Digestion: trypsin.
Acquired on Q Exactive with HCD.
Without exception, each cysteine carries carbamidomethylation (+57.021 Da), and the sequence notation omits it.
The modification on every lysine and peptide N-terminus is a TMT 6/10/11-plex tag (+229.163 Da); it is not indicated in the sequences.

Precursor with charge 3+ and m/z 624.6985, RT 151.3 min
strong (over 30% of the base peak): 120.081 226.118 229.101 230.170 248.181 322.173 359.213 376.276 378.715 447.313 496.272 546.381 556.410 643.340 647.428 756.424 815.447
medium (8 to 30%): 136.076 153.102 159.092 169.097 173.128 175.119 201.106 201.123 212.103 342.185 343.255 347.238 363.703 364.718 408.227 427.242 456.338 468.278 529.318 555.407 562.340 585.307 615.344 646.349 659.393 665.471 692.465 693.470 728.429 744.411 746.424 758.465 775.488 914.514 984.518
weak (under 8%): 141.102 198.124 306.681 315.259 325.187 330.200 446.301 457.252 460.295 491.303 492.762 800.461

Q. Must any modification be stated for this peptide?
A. No modification to report.

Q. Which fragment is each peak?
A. y1 +K 376.276 | y2 +A 447.313 | y3 +V 546.381 | y4 +T 647.428 | y5 +Q 775.488 | b1 +E 359.213 | b2 +H 496.272 | b3 +F 643.340 | b3++ 322.173 | b4 +L 756.424 | b4++ 378.715 | b5++ +P 427.242 | b6 +M 984.518 | b6++ 492.762 | y5-NH3 758.465 | a2 468.278 | a3 615.344 | a4 728.429 | internal-TV-CO 173.128 | internal-PM-CO 201.106 | internal-TV 201.123 | internal-PM 229.101 | internal-LPM 342.185 | imm(F) 120.081 | intact tag 230.170

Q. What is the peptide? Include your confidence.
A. {"EHFLPMLQTVAK": "99%"}

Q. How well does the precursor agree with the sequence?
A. From the calculated m/z, 624.6988, an error of -0.4 ppm follows.

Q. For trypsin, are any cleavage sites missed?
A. It has none.

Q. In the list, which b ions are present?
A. b1, b2, b3, b4, b5 and b6.

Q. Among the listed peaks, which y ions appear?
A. y1, y2, y3, y4 and y5.